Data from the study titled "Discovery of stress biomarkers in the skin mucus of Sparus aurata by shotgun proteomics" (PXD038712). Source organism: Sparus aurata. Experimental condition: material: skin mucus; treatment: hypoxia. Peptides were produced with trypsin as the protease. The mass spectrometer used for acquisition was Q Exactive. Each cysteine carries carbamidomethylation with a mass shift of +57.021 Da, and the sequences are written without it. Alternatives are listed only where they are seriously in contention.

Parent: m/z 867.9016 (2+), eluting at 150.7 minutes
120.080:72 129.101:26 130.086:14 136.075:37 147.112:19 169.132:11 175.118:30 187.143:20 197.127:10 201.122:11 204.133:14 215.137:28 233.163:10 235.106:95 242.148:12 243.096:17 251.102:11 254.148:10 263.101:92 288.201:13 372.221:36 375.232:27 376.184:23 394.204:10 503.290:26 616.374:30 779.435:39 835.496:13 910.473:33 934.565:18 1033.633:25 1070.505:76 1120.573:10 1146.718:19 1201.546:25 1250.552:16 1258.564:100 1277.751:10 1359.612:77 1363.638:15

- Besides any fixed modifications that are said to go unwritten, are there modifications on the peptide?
  No, there is none to report.

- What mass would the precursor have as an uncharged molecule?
  The value is 1733.789 Da, the product of (m/z − 1.00728) and 2.

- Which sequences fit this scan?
  DFLTGMCMYLQSLR - near certain

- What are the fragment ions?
  y10 = 1258.564, a2 = 235.106, b2 = 263.101, y11 = 1359.612, y8 = 1070.505, imm F = 120.080, y6 = 779.435, imm Y = 136.075, y7 = 910.473, y1 = 175.118, y5 = 616.374, internal LT = 215.137, y3 = 375.232, y4 = 503.290, y9 = 1201.546, b3 = 376.184, internal LT-CO = 187.143, y2 = 288.201, internal LQ = 242.148, internal SL = 201.122, internal LT-H2O = 197.127

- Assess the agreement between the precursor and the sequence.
  Since the calculated m/z is 867.9042, the error works out to -3.0 ppm.